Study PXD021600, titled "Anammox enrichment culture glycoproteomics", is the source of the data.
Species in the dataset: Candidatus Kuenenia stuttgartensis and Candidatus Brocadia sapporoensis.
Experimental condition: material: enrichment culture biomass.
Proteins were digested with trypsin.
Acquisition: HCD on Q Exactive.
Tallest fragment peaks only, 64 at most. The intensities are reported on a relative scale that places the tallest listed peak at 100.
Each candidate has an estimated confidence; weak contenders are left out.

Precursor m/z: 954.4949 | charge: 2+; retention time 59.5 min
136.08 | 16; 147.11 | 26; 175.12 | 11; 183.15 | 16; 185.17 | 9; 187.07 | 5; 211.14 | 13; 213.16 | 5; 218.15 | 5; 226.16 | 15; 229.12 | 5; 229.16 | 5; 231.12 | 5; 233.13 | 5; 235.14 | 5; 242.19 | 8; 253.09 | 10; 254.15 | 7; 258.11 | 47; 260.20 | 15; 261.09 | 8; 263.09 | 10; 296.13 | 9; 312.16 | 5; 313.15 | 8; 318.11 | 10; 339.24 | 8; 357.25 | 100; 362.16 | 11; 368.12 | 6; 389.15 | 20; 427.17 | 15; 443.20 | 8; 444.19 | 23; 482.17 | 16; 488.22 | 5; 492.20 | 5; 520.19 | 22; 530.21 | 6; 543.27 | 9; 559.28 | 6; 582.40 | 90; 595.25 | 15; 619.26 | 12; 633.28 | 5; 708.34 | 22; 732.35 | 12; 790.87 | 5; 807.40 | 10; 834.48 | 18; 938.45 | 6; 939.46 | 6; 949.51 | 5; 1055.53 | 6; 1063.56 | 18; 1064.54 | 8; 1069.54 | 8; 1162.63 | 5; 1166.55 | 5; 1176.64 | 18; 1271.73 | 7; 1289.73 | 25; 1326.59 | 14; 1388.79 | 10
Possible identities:
  AGEMMVLINDHDPKPLK [0.99]
Chemical formula: C83H138N22O25S2
Calculated monoisotopic mass: 1906.9645 Da
Precursor error: +5.6 ppm
Share of listed intensity explained: 70%
Species: Kuenenia stuttgartiensis
Fragment assignments: 357.25 y3, 582.40 y5, 258.11 b3, 147.11 y1, 1289.73 y11, 520.19 b5, 389.15 b4, 1176.64 y10, 834.48 y7, 1063.56 y9, 183.15 internal PL-CO, 482.17 internal NDHD, 260.20 y2, 226.16 internal PK, 1326.59 b12, 211.14 internal PL, 619.26 b6, 732.35 b7, 362.16 internal MMV, 318.11 internal GEM, 263.09 internal MM, 253.09 internal DH, 1388.79 y12, 185.17 internal VL-CO, 339.24 y3-H2O, 242.19 y2-H2O, 261.09 internal EM, 1271.73 y11-H2O, 368.12 internal DHD, 187.07 internal GE, 231.12 internal MV, 949.51 y8, 213.16 internal VL